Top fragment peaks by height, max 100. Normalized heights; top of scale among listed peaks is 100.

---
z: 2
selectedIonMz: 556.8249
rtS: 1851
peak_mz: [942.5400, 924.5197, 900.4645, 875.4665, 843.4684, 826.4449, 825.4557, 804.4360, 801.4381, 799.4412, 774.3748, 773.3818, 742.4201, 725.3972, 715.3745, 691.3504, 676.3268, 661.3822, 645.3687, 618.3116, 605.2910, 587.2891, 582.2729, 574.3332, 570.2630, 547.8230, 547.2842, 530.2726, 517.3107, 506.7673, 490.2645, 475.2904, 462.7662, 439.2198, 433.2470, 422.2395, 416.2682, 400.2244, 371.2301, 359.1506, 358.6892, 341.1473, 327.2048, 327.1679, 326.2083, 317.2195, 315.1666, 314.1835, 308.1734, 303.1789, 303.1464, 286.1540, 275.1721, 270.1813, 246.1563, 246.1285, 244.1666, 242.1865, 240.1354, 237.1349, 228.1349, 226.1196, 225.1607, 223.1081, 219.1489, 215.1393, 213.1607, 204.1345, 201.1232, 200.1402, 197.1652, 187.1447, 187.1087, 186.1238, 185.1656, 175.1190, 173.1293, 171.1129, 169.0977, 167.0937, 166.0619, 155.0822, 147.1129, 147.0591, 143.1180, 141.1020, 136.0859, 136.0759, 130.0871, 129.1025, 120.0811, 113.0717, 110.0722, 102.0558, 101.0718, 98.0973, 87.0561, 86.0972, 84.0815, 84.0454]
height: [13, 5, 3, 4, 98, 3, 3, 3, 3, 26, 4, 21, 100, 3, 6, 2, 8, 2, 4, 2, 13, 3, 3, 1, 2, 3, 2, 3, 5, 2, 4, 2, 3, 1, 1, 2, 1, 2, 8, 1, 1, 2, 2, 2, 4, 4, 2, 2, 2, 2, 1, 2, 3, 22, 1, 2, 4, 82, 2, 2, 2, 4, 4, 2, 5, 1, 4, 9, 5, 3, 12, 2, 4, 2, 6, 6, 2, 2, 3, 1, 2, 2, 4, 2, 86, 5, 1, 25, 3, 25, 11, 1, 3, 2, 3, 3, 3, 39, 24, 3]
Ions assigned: imm Q-17 = 84.0454, imm L/I = 86.0972, imm Q = 101.0718, a1 = 143.1180, b1 = 171.1129, int. VT-28 = 173.1293, y1 = 175.1190, int. TL-28 = 187.1447, int. VT = 201.1232, int. TL = 215.1393, int. PQ = 226.1196, a2 = 242.1865, b2 = 270.1813, y2-17 = 286.1540, y2 = 303.1789, y5-18^2 = 314.1835, int. TPQ = 327.1679, b3 = 371.2301, y3 = 416.2682, y7^2 = 422.2395, y8-18^2 = 462.7662, y4 = 517.3107, parent-18^2 = 547.8230, y5 = 645.3687, y6-17 = 725.3972, y6 = 742.4201, y7-18 = 825.4557, y7-17 = 826.4449, y7 = 843.4684, y8-18 = 924.5197, y8 = 942.5400
Proposed peptide: (cam)-LVTPQTLQR, medium
Precursor neutral mass: 1111.635 Da

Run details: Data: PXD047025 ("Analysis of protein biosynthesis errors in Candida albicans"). The sample was prepared from Candida albicans. Sample details: strain: T0; genotype: wild type; material: cells; medium: YPD; time: exponential phase (OD 1.0-1.5). Proteins were proteolysed with trypsin. The spectra were recorded on Q Exactive.